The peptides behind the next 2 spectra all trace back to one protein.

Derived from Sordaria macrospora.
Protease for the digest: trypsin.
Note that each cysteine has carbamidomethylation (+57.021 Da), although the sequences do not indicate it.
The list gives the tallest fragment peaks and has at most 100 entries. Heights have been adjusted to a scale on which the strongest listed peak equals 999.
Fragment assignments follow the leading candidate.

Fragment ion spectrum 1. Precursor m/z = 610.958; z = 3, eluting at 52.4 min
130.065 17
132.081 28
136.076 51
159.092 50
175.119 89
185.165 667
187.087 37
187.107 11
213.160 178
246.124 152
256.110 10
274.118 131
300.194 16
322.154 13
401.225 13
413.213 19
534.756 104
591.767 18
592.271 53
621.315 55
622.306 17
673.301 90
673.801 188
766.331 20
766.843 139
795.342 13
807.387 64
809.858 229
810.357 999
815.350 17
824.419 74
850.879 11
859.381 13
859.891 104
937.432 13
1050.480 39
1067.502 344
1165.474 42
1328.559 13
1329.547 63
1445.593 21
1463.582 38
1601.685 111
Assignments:
185.165,a2
1067.502,y8
809.858,y12 2+
213.160,b2
246.124,SW-CO internal
274.118,SW internal
1601.685,y12-NH3
673.301,y10 2+
175.119,y1
824.419,y6
807.387,y6-NH3
621.315,y5-NH3
136.076,imm. Y
159.092,imm. W
1050.480,y8-NH3
766.331,y11 2+
591.767,y9 2+
300.194,b3
859.381,y13 2+
1328.559,y10-NH3
401.225,y3-NH3
187.107,VS internal
850.879,y13-NH3 2+
256.110,SW-H2O internal
Ranked matches:
1) LVSWYDNEWGYSRR, probability 99%

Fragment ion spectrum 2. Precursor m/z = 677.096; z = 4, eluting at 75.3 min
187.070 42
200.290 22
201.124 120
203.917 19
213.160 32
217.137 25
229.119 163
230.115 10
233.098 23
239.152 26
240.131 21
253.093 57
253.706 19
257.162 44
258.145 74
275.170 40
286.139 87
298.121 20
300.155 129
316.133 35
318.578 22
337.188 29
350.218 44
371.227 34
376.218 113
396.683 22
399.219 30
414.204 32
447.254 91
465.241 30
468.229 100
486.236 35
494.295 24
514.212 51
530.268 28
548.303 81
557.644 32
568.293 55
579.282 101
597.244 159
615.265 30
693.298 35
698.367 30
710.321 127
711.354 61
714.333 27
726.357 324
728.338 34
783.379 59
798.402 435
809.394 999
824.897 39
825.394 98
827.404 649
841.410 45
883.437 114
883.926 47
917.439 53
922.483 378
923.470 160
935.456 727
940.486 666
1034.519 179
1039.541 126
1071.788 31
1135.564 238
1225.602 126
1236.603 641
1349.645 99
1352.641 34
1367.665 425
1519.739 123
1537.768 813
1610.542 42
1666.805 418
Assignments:
809.394,b7-H2O
1537.768,y14
935.456,y8
940.486,b8
827.404,b7
1236.603,y11
798.402,y7
1367.665,y12
1666.805,y15
922.483,b8-H2O
726.357,b6
1135.564,y10
1034.519,y9
229.119,VE internal
923.470,b8-NH3
300.155,EGL internal
1225.602,b11
1039.541,b9
1519.739,y14-H2O
201.124,TV internal
883.437,y16 2+
376.218,y3
579.282,b5
468.229,y8 2+
1349.645,y12-H2O
825.394,y15-NH3 2+
447.254,y4
286.139,VEG internal
548.303,y5
258.145,y2-NH3
711.354,y6
253.093,HD internal
568.293,y10 2+
917.439,y8-H2O
350.218,b3
257.162,y2-H2O
187.070,EG internal
275.170,y2
824.897,y15-H2O 2+
213.160,b2
414.204,b7 2+
465.241,b4
Ranked matches:
1) VIHDNFTIVEGLMTTVHSYTATQK, probability 99%

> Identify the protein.
Glyceraldehyde-3-phosphate dehydrogenase (GPD, Q8WZN0).

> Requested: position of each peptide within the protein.
VIHDNFTIVEGLMTTVHSYTATQK (162-185), LVSWYDNEWGYSRR (309-322).

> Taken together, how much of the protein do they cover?
In residues: 38 of 338, or 11%.